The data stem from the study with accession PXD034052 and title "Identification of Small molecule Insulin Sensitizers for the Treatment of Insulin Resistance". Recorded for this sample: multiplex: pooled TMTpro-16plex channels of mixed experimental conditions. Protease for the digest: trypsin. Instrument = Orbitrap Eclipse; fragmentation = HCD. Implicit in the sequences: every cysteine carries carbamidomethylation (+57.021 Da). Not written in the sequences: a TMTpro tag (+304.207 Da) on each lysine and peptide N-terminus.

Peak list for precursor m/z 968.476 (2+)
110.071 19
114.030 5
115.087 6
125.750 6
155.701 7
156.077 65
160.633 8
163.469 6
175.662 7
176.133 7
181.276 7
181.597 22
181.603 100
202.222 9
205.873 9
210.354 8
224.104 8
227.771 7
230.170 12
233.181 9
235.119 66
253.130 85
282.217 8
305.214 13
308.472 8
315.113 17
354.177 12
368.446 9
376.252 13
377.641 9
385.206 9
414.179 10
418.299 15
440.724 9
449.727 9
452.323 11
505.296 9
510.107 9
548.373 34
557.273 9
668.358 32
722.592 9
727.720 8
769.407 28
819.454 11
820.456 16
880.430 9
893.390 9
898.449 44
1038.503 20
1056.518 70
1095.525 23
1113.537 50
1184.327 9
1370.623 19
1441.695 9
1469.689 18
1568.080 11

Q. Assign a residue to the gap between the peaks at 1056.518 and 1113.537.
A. Measured gap 57.019 versus residue mass 57.021: a match to glycine (G).

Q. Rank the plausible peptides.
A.
1. AEYTEASGPCVLTPH [0.99]

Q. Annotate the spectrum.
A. y_2 = 253.13 | b_7 = 1056.52 | y_2-H2O = 235.12 | y_1 = 156.08 | b_8 = 1113.54 | b_5 = 898.45 | b_3 = 668.36 | b_4 = 769.41 | b_8-H2O = 1095.53 | y_10 = 1038.50 | imm H = 110.07 | b_10 = 1370.62 | b_11 = 1469.69 | GPC internal = 315.11 | whole tag = 305.21 | b_1 = 376.25 | y_3 = 354.18 | GPCV internal = 414.18 | y_8 = 880.43 | a_11 = 1441.70 | b_2 = 505.30 | y_8++ = 440.72